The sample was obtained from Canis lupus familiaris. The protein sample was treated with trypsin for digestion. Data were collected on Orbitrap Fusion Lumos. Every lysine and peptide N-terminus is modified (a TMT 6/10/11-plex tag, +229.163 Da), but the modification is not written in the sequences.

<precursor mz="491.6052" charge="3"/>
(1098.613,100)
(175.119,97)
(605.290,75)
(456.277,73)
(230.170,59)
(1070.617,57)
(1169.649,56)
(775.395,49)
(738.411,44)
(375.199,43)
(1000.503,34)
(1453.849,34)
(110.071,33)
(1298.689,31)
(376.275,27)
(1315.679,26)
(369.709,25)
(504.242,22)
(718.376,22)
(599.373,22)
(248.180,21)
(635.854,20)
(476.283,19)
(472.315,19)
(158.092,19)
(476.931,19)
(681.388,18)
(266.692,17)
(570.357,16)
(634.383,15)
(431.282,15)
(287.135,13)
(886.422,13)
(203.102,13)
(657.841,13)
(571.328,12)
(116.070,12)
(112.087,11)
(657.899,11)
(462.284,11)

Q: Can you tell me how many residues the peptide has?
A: A total of 11 residues.

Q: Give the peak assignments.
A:
112.087 → Imm-R-NH3
158.092 → y1-NH3
175.119 → y1
230.170 → whole tag
287.135 → y2-NH3
369.709 → b5-NH3^2
375.199 → y3
456.277 → b2-NH3
476.283 → b7-H2O^2
504.242 → y4
570.357 → b3
605.290 → y5
681.388 → b4-NH3
718.376 → y6
738.411 → b5-NH3
775.395 → y7
886.422 → y8-NH3
1000.503 → y9
1070.617 → a8
1098.613 → b8
1169.649 → b9
1298.689 → b10

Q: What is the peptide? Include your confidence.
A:
  SRPQGLTEAER [99%]

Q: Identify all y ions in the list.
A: y1, y3, y4, y5, y6, y7 and y9.

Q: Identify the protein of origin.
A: Nuclear factor NF-kappa-B p100 subunit (NFKB2, A0A8P0SF42), residues 161 to 171.

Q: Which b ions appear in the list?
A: b3, b8, b9 and b10.

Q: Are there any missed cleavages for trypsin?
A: It has none.